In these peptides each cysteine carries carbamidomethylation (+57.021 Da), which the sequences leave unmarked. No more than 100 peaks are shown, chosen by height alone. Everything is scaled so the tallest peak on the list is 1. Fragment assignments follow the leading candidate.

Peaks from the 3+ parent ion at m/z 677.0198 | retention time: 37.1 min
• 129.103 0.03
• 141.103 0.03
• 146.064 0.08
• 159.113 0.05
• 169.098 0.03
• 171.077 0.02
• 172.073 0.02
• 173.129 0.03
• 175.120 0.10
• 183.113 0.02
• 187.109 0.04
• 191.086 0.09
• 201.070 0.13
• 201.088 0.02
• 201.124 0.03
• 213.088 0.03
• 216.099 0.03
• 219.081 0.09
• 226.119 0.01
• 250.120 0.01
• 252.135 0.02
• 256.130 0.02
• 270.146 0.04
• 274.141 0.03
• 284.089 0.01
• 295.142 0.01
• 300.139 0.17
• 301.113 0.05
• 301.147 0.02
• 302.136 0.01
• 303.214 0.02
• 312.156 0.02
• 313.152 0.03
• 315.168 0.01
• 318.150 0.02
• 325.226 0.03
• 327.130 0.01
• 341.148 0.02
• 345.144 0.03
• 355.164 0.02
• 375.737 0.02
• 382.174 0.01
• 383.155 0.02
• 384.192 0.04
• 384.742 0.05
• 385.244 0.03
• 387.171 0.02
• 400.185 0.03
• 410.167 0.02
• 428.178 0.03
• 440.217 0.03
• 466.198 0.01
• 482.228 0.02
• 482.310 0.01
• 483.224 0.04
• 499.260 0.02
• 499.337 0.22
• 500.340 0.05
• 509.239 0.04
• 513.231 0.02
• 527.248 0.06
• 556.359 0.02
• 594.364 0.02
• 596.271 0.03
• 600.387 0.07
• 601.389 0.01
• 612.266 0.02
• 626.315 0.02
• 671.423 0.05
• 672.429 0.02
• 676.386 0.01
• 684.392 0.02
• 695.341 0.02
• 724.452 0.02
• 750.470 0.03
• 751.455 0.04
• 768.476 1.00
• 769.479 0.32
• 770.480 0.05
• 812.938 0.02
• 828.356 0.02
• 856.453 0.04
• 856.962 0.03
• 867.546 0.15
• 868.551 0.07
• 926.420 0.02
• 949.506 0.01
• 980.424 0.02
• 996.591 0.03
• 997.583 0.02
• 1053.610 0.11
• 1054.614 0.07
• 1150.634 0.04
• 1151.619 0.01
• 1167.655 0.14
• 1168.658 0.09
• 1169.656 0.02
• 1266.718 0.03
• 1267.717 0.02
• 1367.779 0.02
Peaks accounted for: 175.120 is y1 +R; 303.214 is y2 +K; 499.337 is y4 +PV; 600.387 is y5 +T; 671.423 is y6 +A; 768.476 is y7 +P; 384.742 is y7++; 867.546 is y8 +V; 996.591 is y9 +E; 1053.610 is y10 +G; 1167.655 is y11 +N; 1266.718 is y12 +V; 1367.779 is y13 +T; 684.392 is y13++; 812.938 is y16++ +GAE; 856.453 is y17++ +S; 949.506 is y19++ +SV; 219.081 is b2 +MS; 318.150 is b3 +V; 482.310 is y4-NH3; 750.470 is y7-H2O; 751.455 is y7-NH3; 375.737 is y7-H2O++; 1150.634 is y11-NH3; 201.070 is b2-H2O; 300.139 is b3-H2O; 387.171 is b4-H2O; 191.086 is a2; 141.103 is int PA-CO; 159.113 is int SV-CO; 169.098 is int PA; 172.073 is int NG; 173.129 is int TV-CO; 183.113 is int TV-H2O; 187.109 is int SV; 201.088 is int AE; 201.124 is int TV; 216.099 is int SGA; 252.135 is int PAT-H2O; 256.130 is int SVS-H2O; 270.146 is int PAT; 274.141 is int SVS; 301.113 is int NGE; 302.136 is int AET; 315.168 is int TVN; 325.226 is int PVK; 345.144 is int SGAE; 400.185 is int VNGE; 594.364 is int PATPVK; 385.244 is y7++ M+1; 500.340 is y4 M+1; 601.389 is y5 M+1; 672.429 is y6 M+1; 769.479 is y7 M+1; 770.480 is y7 M+2; 856.962 is y17++ M+1; 868.551 is y8 M+1; 1054.614 is y10 M+1; 1168.658 is y11 M+1; 1169.656 is y11 M+2; 1267.717 is y12 M+1
Putative IDs:
* MSVSGAETVNGEVPATPVKR 99%
Mods: none
Theoretical neutral mass: 2028.0310 Da
Mass error: +3.2 ppm
Explained intensity: 82%
Taxon: Homo sapiens

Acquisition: Sample species: Homo sapiens. Fragmentation type: HCD.